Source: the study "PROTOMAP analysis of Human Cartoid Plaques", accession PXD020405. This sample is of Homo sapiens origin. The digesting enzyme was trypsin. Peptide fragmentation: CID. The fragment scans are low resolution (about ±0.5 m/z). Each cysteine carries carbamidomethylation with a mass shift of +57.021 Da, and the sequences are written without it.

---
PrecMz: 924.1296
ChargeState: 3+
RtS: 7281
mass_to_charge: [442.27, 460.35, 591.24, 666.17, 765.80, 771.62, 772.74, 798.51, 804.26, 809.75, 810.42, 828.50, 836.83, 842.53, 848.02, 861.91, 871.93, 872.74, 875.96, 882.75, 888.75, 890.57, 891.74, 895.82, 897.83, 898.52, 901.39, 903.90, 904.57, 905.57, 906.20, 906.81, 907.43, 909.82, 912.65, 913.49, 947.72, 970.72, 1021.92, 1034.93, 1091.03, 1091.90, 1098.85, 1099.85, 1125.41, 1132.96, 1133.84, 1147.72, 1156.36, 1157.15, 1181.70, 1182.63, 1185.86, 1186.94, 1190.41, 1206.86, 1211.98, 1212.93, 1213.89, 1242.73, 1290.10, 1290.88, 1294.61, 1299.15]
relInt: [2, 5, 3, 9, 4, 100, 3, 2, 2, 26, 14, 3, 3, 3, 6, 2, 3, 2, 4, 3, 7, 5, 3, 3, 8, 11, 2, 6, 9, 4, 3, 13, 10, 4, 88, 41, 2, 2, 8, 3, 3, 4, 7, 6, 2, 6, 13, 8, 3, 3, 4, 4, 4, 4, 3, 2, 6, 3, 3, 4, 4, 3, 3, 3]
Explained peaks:
666.17  y(11)^2
1213.89  y(21)^2
809.75  y(21)^3
1098.85  b(20)^2
898.52  b(8)-NH3
Top hit: QTDDLRGEIAVLEATVQNNQDERR [0.90]
Calculated mass: 2769.3642 Da | Precursor mass error: +1.0 ppm | Bonds covered: 3 of 23 | From protein: Early endosome antigen 1 (EEA1, Q15075) | Neutral mass: 2769.367 Da | Residues the ladder does not order: Q1-D3, D4-E13, A14-Q20, D21-R24